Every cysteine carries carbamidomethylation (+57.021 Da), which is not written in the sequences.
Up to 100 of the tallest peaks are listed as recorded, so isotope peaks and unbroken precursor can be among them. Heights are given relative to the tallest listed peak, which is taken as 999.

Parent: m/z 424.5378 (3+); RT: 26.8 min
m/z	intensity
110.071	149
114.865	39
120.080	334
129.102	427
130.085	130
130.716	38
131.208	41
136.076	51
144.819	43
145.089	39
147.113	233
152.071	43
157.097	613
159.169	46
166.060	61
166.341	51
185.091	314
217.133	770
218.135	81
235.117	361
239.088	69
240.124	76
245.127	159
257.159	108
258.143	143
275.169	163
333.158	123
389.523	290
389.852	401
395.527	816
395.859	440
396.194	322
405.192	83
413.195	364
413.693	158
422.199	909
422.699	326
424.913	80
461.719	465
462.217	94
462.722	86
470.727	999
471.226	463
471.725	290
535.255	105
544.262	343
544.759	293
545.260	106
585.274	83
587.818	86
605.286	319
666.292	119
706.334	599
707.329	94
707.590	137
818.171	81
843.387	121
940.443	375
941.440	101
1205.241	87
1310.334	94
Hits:
1) SPFPHTNSEQK: 99%
Mods: none
Theoretical neutral mass: 1270.5942 Da
Matched intensity: 84%
Bonds covered: 8 of 10
From protein: Protein shisa-2 homolog (SHISA2, Q6UWI4)
Order not shown by the fragments: N7-E9
Assigned peaks: {"147.113": "y1", "275.169": "y2", "605.286": "y5", "706.334": "y6", "843.387": "y7", "422.199": "y7^2+", "940.443": "y8", "470.727": "y8^2+", "544.262": "y9^2+", "395.527": "y10^3+", "185.091": "b2", "129.102": "y1-18", "130.085": "y1-17", "257.159": "y2-18", "258.143": "y2-17", "413.195": "y7-18^2+", "461.719": "y8-18^2+", "535.255": "y9-18^2+", "157.097": "a2", "217.133": "PF-28 internal", "235.117": "PH internal", "245.127": "PF internal", "110.071": "imm H", "120.080": "imm F", "218.135": "PF-28 internal M+1", "395.859": "y10^3+ M+1", "396.194": "y10^3+ M+2", "413.693": "y7-18^2+ M+1", "422.699": "y7^2+ M+1", "462.217": "y8-18^2+ M+1", "462.722": "y8-18^2+ M+2", "471.226": "y8^2+ M+1", "471.725": "y8^2+ M+2", "544.759": "y9^2+ M+1", "545.260": "y9^2+ M+2", "941.440": "y8 M+1"}

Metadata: The sample is from Homo sapiens. MS2 fragmentation method: HCD.